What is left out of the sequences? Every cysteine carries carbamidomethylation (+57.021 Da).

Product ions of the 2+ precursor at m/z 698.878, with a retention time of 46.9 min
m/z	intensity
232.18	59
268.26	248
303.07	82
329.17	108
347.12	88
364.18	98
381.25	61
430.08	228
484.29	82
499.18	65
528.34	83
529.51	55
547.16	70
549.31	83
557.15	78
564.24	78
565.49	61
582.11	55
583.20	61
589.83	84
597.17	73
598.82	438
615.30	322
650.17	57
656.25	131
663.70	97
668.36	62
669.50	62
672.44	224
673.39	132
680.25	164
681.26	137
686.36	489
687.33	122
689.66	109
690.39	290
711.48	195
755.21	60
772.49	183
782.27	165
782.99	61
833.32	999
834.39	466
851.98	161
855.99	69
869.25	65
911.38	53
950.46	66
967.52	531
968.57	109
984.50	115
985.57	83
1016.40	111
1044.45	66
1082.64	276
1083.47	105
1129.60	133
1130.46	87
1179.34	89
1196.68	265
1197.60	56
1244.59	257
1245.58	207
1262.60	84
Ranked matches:
  SLNDK[Label:13C(6)]FASFIDK[Label:13C(6)] (very high)
Chemical formula: C51[13C]12H97N15O20
From protein: Keratin, type II cytoskeletal 1 (Krt1, P04104)
Residues: 194-205
Protein's organism: Mus musculus
Residues the ladder does not order: S1-L2
Peak annotations: y2 = 268.26; y3 = 381.25; y4 = 528.34; y5 = 615.30; y6 = 686.36; y7 = 833.32; y8 = 967.52; y8++ = 484.29; y9 = 1082.64; y10 = 1196.68; y10++ = 598.82; b4 = 430.08; b5 = 564.24; b6 = 711.48; b7 = 782.27; b8 = 869.25; b9 = 1016.40; b10 = 1129.60; b11 = 1244.59; y3-NH3 = 364.18; y5-H2O = 597.17; y6-H2O = 668.36; y6-NH3 = 669.50; y8-NH3 = 950.46; b5-NH3 = 547.16; precursor-H2O++ = 689.66; y6 isotope = 687.33; y7 isotope = 834.39; y8 isotope = 968.57; y9 isotope = 1083.47; b10 isotope = 1130.46; y10 isotope = 1197.60; b11 isotope = 1245.58

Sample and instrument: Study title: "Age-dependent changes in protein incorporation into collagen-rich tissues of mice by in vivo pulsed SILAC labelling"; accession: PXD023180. Organism(s): Mus musculus. Sample conditions: treatment: pulsed SILAC heavy lysine diet. Digestion was done with trypsin. The peptide ions were fragmented by CID. Fragment tolerance: 0.5 m/z.